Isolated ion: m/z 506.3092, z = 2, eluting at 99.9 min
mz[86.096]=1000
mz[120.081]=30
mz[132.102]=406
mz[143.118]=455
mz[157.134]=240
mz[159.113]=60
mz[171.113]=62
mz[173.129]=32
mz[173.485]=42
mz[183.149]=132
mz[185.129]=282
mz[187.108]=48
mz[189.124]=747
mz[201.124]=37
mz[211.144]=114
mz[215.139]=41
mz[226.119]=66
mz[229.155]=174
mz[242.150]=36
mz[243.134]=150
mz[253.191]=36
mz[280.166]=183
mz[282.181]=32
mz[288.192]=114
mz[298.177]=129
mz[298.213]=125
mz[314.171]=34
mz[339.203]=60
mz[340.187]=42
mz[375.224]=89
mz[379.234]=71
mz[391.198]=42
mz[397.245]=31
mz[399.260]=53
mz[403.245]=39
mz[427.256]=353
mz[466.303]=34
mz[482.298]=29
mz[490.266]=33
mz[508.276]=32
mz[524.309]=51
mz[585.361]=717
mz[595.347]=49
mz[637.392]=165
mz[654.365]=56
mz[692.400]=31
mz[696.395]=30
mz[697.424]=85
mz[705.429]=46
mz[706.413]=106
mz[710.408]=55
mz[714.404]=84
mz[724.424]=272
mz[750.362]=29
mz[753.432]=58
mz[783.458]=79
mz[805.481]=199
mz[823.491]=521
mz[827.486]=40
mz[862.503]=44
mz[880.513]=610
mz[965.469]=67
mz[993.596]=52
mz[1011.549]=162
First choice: ALIEPLSVGI
Estimated probability: 99%
Monoisotopic mass: 1010.6012 Da
Mass error: +2.6 ppm
Backbone bonds with an ion: 8 of 9
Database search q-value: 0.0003
Taxon: Homo sapiens
Neutral mass: 1010.604 Da
Order not fixed by the main ion series: A1-L2
Peak identities:
mz[86.096]=1000 = imm. L/I
mz[120.081]=30 = unknown
mz[132.102]=406 = y1
mz[143.118]=455 = unknown
mz[157.134]=240 = a2
mz[159.113]=60 = int. SV-CO
mz[171.113]=62 = y2-H2O
mz[173.129]=32 = int. LS-CO
mz[173.485]=42 = unknown
mz[183.149]=132 = int. PL-CO
mz[185.129]=282 = b2
mz[187.108]=48 = int. SV
mz[189.124]=747 = y2
mz[201.124]=37 = int. LS
mz[211.144]=114 = int. PL
mz[215.139]=41 = int. IE-CO
mz[226.119]=66 = unknown
mz[229.155]=174 = unknown
mz[242.150]=36 = unknown
mz[243.134]=150 = int. IE
mz[253.191]=36 = unknown
mz[280.166]=183 = int. PLS-H2O
mz[282.181]=32 = unknown
mz[288.192]=114 = y3
mz[298.177]=129 = int. PLS
mz[298.213]=125 = b3
mz[314.171]=34 = unknown
mz[339.203]=60 = unknown
mz[340.187]=42 = int. IEP
mz[375.224]=89 = y4
mz[379.234]=71 = unknown
mz[391.198]=42 = unknown
mz[397.245]=31 = int. PLSV
mz[399.260]=53 = a4
mz[403.245]=39 = unknown
mz[427.256]=353 = b4
mz[466.303]=34 = unknown
mz[482.298]=29 = unknown
mz[490.266]=33 = unknown
mz[508.276]=32 = unknown
mz[524.309]=51 = b5
mz[585.361]=717 = y6
mz[595.347]=49 = unknown
mz[637.392]=165 = b6
mz[654.365]=56 = unknown
mz[692.400]=31 = unknown
mz[696.395]=30 = y7-H2O
mz[697.424]=85 = unknown
mz[705.429]=46 = unknown
mz[706.413]=106 = b7-H2O
mz[710.408]=55 = unknown
mz[714.404]=84 = y7
mz[724.424]=272 = b7
mz[750.362]=29 = unknown
mz[753.432]=58 = unknown
mz[783.458]=79 = unknown
mz[805.481]=199 = b8-H2O
mz[823.491]=521 = b8
mz[827.486]=40 = y8
mz[862.503]=44 = b9-H2O
mz[880.513]=610 = b9
mz[965.469]=67 = unknown
mz[993.596]=52 = unknown
mz[1011.549]=162 = unknown

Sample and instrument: The biological material was derived from Homo sapiens. The sample: run type: fraction series; strain: SK-N-MC expressing HLA-A*02:01; material: cells; health: Ewing sarcoma; treatment: untreated; extract: HLA class I peptides (bb7.2 immunoprecipitation); fraction: 3. Keep in mind that nobody digested this sample with a protease before measuring it. Run on Orbitrap Fusion.